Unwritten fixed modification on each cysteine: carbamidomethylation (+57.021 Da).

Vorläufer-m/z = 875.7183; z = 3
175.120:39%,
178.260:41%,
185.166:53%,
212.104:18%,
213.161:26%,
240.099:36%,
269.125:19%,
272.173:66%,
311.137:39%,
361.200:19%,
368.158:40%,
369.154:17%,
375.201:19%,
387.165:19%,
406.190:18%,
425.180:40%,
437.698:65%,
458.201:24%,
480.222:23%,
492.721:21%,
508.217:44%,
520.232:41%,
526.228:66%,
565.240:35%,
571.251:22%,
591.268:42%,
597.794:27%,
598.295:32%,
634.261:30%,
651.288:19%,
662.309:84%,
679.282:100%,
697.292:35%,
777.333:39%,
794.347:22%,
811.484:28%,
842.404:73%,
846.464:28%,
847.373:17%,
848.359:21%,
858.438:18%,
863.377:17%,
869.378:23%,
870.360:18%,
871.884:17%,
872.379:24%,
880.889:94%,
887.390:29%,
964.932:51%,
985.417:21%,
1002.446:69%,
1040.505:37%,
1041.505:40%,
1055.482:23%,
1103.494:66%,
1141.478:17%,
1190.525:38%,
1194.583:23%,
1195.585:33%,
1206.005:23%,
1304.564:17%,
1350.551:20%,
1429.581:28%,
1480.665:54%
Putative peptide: [Gln->pyro-Glu]-QQAGGTGNPAPTSGNNSTQPDAANACR - 99%
Modified residues: cyclisation to pyroglutamate on the N-terminus
Formula: C102H161N37O43S
Theoretical neutral mass: 2624.1270 Da
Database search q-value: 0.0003
Source protein: Oxidoreductase (RHE_CH01800, Q2K991)
Species: Rhizobium etli
Precursor neutral mass: 2624.133 Da
Order taken from the database: Q1-Q2, G7-N8, P11-N15, A25-C26
Fragment matches:
175.120  y1
212.104  a2
240.099  b2
269.125  GNP internal
311.137  b3
368.158  b4
406.190  y3
425.180  b5
437.698  y8 2+
492.721  y9-H2O 2+
508.217  b6-H2O
520.232  y4
526.228  b6
565.240  b7-H2O
571.251  PTSGNN internal
591.268  y5
662.309  y6
679.282  b8-H2O
697.292  b8
777.333  y7
794.347  b9
847.373  b10-H2O
848.359  b10-NH3
871.884  y17-H2O 2+
872.379  y17-NH3 2+
880.889  y17 2+
964.932  y19 2+
985.417  y9-NH3
1002.446  y9
1103.494  y10
1190.525  y11
1304.564  y12

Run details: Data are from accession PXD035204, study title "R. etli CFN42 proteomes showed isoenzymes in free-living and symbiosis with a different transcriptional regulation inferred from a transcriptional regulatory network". Biological source: Rhizobium etli CFN 42. Sample conditions: strain: CFN42; material: bacteroids from root nodules; setting: symbiosis with Phaseolus vulgaris; time: 18 days post-inoculation. Digest: trypsin. Note that the data were acquired on LTQ with HCD fragmentation.